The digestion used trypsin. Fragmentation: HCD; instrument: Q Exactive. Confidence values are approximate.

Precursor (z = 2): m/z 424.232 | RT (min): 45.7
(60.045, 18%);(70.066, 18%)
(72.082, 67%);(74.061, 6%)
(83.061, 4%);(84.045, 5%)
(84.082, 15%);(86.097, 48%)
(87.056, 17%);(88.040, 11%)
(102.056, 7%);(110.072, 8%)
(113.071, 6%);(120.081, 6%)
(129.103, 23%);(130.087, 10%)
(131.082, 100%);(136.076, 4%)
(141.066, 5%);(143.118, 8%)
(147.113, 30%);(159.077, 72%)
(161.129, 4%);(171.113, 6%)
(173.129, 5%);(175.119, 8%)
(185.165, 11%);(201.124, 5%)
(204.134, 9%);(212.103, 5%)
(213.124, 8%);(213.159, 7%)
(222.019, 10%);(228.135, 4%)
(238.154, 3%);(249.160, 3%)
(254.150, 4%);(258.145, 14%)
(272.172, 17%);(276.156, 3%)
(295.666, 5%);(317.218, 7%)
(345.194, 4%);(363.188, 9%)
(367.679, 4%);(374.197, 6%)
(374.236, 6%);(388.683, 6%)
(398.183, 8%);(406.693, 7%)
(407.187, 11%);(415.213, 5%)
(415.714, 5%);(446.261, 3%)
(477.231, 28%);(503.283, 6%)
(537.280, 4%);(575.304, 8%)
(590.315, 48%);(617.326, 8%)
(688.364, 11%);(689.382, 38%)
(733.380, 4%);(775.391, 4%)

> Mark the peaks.
147.113 = y(1) +K, 276.156 = y(2) +E, 363.188 = y(3) +S, 477.231 = y(4) +N, 590.315 = y(5) +I, 689.382 = y(6) +V, 345.194 = y(6)++, 159.077 = b(2) +SA, 258.145 = b(3) +V, 129.103 = y(1)-H2O, 130.087 = y(1)-NH3, 141.066 = b(2)-H2O, 60.045 = a(1), 131.082 = a(2), 415.714 = prec-NH3++, 143.118 = int AV-CO, 171.113 = int AV, 185.165 = int VI-CO, 213.159 = int VI, 228.135 = int IN, 72.082 = immonium V, 84.045 = immonium E-H2O, 84.082 = immonium K-NH3, 86.097 = immonium L/I, 87.056 = immonium N, 102.056 = immonium E

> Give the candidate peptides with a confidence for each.
SAVINSEK
Assignment confidence: almost certain, 99%

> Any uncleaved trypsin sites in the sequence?
No.

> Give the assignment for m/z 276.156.
mz=276.156; ion=y(2); description=the last 2 residues (EK), charge 1+